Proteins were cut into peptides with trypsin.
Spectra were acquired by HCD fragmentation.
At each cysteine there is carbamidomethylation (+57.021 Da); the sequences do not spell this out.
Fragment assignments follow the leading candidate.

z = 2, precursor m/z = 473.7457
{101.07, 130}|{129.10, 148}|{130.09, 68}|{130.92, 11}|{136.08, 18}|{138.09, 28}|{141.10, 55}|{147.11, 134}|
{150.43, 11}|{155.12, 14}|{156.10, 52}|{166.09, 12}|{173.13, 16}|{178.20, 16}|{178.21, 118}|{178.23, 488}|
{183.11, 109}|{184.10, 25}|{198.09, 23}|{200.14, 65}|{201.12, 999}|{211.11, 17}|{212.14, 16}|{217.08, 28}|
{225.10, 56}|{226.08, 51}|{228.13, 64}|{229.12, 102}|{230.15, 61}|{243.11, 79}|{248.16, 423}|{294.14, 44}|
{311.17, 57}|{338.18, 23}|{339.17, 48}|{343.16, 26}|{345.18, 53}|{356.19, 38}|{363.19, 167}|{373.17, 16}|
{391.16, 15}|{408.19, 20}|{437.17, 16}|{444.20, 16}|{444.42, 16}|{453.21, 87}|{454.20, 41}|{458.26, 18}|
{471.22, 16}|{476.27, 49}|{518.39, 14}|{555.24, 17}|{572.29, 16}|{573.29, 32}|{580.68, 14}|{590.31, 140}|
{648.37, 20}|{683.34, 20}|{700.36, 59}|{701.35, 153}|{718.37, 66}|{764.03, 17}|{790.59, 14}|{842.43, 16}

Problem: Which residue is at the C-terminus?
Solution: The residue is lysine (K).

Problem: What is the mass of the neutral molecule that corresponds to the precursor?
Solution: Neutral mass = 2 × (m/z − 1.00728) = 945.477 Da.

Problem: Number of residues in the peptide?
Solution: Its length is 8 residues.

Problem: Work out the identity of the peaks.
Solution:
147.11 → y1 +K
248.16 → y2 +T
363.19 → y3 +D
476.27 → y4 +I
590.31 → y5 +N
718.37 → y6 +Q
229.12 → b2 +DL
471.22 → b4 +QN
129.10 → y1-H2O
130.09 → y1-NH3
230.15 → y2-H2O
345.18 → y3-H2O
458.26 → y4-H2O
573.29 → y5-NH3
700.36 → y6-H2O
701.35 → y6-NH3
211.11 → b2-H2O
339.17 → b3-H2O
453.21 → b4-H2O
201.12 → a2
200.14 → internal-NI-CO
217.08 → internal-DT
228.13 → internal-NI
243.11 → internal-QN
343.16 → internal-NID
356.19 → internal-LQN
101.07 → Imm-Q

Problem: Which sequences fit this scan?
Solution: DLQNIDTK
ID confidence: confident, 99%

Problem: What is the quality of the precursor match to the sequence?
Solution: The m/z should be 473.7456 in theory, so the error is +0.1 ppm.

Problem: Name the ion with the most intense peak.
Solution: m/z 201.12 = a2; the first 2 residues (DL), charge 1+, minus CO.